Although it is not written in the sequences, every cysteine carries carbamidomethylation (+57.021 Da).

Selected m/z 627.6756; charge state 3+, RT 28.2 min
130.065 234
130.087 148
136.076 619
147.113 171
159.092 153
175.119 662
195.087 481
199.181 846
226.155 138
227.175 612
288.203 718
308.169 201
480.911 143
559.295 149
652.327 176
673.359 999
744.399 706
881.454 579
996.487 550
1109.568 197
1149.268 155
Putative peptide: unidentified
Observed mass: 1880.005 Da

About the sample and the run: The sample derives from Hyphomicrobium sp. MC8b. Sample details: strain: MC8b; material: cells; medium: mineral minimal medium; time: exponential phase; genome: PRJEB40967. The peptides result from digestion with trypsin. Instrument of acquisition: Q Exactive HF.